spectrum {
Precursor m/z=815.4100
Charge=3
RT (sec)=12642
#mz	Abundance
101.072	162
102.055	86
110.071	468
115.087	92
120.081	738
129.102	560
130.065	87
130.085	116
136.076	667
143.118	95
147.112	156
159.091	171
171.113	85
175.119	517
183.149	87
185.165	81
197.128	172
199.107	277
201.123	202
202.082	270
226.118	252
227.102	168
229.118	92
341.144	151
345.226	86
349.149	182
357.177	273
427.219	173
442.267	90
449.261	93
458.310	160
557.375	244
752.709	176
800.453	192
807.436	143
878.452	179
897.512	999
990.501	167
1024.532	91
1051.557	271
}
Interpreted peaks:
y1 +R	175.119
y3 +GI	345.226
y4 +L	458.310
y5 +V	557.375
y7 +QD	800.453
y8 +P	897.512
y8^2+	449.261
b4	357.177
b9-18	878.452
a2	101.072
int PQD	341.144
int DLPT	427.219
immonium Y	136.076
Ranking:
* AGLDLPTIDTGYDSQPQDVLGIR (90%)
Calculated monoisotopic mass: 2443.2231 Da
Protein's organism: Homo sapiens
Measured neutral mass: 2443.208 Da

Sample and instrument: Species of origin: Homo sapiens. Sample details: strain: ZR-75-1; material: cultured breast cancer cells; health: breast carcinoma cell line; method: label-free LC-MS/MS, Q Exactive. Proteins were subjected to digestion with trypsin. Fragmentation was carried out by HCD.